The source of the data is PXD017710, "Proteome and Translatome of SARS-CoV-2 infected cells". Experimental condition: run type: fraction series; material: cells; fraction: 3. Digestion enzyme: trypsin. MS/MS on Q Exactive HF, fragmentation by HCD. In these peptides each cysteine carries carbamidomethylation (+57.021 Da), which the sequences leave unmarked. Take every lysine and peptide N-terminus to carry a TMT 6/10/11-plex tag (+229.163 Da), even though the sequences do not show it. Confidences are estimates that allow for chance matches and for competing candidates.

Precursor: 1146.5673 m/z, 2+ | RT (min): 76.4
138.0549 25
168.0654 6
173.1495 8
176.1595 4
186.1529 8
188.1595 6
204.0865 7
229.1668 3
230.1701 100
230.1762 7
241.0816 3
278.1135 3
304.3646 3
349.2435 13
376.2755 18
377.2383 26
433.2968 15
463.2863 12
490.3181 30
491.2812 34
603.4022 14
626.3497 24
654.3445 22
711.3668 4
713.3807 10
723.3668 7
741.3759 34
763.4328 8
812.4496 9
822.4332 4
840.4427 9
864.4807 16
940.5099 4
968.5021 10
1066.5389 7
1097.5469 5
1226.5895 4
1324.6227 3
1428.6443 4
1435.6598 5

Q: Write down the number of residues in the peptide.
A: It has 16 residues.

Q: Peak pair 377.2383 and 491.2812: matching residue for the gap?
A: Observed difference: 114.0429. Matching residue: asparagine (N). Residue mass: 114.0429.

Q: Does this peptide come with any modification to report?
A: Modifications to report: none.

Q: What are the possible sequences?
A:
1. FNYSVQEESDTCLGGK [almost certain]

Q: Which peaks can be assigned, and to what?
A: 230.1701 -> whole tag | 278.1135 -> int(NY) | 349.2435 -> a1 | 376.2755 -> y1 | 377.2383 -> b1 | 433.2968 -> y2 | 463.2863 -> a2 | 490.3181 -> y3 | 491.2812 -> b2 | 603.4022 -> y4 | 626.3497 -> a3 | 654.3445 -> b3 | 713.3807 -> a4 | 723.3668 -> b4-H2O | 741.3759 -> b4 | 763.4328 -> y5 | 812.4496 -> a5 | 822.4332 -> b5-H2O | 840.4427 -> b5 | 864.4807 -> y6 | 940.5099 -> a6 | 968.5021 -> b6 | 1066.5389 -> y8 | 1097.5469 -> b7 | 1226.5895 -> b8 | 1324.6227 -> y10 | 1428.6443 -> b10 | 1435.6598 -> y11-NH3

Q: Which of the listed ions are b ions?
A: b1, b2, b3, b4, b5, b6, b7, b8 and b10.

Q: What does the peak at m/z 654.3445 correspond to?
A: m/z 654.3445, ion b3, the first 3 residues (FNY), charge 1+.

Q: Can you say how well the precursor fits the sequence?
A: Compared with the calculated m/z (1146.5646), the error amounts to +2.4 ppm.